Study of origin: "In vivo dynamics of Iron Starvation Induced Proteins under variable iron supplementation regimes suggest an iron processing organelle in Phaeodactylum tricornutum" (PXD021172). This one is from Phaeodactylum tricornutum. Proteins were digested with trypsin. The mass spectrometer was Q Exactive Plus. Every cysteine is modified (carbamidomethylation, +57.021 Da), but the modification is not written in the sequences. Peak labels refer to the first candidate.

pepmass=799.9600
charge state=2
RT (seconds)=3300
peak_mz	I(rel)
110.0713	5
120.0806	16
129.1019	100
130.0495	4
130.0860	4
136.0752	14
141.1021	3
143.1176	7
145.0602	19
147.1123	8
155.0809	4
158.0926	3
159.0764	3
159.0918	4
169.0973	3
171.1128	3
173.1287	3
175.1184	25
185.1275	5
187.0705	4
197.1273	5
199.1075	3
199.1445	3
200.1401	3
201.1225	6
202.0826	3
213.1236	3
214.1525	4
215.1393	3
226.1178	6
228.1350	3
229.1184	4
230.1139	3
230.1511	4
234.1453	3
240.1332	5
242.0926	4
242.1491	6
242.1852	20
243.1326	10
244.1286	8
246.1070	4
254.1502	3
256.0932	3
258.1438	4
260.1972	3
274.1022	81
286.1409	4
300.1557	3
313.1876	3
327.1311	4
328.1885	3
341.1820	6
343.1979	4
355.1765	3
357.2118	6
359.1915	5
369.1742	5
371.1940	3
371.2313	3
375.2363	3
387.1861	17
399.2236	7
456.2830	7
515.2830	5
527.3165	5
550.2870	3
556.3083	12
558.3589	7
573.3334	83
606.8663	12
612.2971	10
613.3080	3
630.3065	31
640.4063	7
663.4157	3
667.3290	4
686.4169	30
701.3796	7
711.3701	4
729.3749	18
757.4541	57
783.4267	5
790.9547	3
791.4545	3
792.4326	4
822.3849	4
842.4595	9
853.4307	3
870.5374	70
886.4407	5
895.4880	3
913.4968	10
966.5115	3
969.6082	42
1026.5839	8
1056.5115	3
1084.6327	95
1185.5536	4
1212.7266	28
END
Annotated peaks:
175.1184: y1 +R
375.2363: y3 +SI
573.3334: y5 +PT
686.4169: y6 +I
757.4541: y7 +A
870.5374: y8 +L
969.6082: y9 +V
1084.6327: y10 +D
1212.7266: y11 +K
606.8663: y11++
663.4157: y12++ +L
145.0602: b2 +SG
274.1022: b3 +E
387.1861: b4 +L
515.2830: b5 +K
630.3065: b6 +D
729.3749: b7 +V
842.4595: b8 +L
913.4968: b9 +A
1026.5839: b10 +I
158.0926: y1-NH3
556.3083: y5-NH3
256.0932: b3-H2O
369.1742: b4-H2O
612.2971: b6-H2O
711.3701: b7-H2O
895.4880: b9-H2O
246.1070: a3
359.1915: a4
701.3796: a7
790.9547: precursor-H2O++
159.0764: int(GE-CO)
171.1128: int(PT-CO)
173.1287: int(SI-CO)
185.1275: int(LA)
187.0705: int(GE)
199.1075: int(PT)
201.1225: int(SI)
215.1393: int(EL-CO)
242.1852: int(LK)
243.1326: int(EL)
244.1286: int(KD)
286.1409: int(PTS)
300.1557: int(GEL)
328.1885: int(DVL)
343.1979: int(KDV)
357.2118: int(LKD)
399.2236: int(DVLA)
456.2830: int(LKDV)
791.4545: precursor-H2O++ 13C
Candidate sequences:
1) SGELKDVLAIPTSIR [0.99]
Molecular formula: C70H123N19O23
Theoretical neutral mass: 1597.9039 Da
Cleavages seen: 11 of 14
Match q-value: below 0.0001
Order taken from the database: S1-G2, P11-T12, S13-I14